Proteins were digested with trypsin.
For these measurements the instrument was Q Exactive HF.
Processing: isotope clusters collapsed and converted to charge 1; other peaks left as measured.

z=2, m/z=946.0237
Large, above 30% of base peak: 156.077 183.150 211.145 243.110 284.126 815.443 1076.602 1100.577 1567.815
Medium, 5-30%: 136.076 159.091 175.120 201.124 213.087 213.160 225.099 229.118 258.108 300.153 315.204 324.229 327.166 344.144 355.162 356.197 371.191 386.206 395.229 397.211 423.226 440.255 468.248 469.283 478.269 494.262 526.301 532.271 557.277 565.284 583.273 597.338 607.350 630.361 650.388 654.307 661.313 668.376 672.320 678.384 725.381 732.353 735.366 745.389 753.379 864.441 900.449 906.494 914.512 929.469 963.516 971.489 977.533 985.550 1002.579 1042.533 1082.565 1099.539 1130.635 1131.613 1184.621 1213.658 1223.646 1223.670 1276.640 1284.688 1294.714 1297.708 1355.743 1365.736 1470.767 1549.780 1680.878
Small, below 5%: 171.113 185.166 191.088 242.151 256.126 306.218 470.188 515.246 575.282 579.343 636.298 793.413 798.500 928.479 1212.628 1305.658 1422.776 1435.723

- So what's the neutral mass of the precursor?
  In daltons, 1890.033, from (m/z − 1.00728) × 2.

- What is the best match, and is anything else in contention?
  #1 LPLPDAALDAVFAAGLLSH (confidence 99%)

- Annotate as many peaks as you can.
  156.077 y1; 243.110 y2; 356.197 y3; 469.283 y4; 526.301 y5; 597.338 y6; 668.376 y7; 815.443 y8; 914.512 y9; 985.550 y10; 1100.577 y11; 1213.658 y12; 1284.688 y13; 1355.743 y14; 1470.767 y15; 1567.815 y16; 211.145 b2; 324.229 b3; 607.350 b6; 678.384 b7; 906.494 b9; 977.533 b10; 1076.602 b11; 1223.670 b12; 1294.714 b13; 1365.736 b14; 1422.776 b15; 225.099 y2-H2O; 1082.565 y11-H2O; 306.218 b3-H2O; 183.150 a2; 650.388 a7; 171.113 int. AV; 201.124 int. LS; 213.087 int. PD; 229.118 int. LD; 242.151 int. AGL; 258.108 int. DAA; 284.126 int. PDA; 355.162 int. PDAA; 371.191 int. DAAL; 397.211 int. LPDA; 423.226 int. PLPD; 468.248 int. PDAAL; 494.262 int. PLPDA; 583.273 int. PDAALD

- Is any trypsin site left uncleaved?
  None.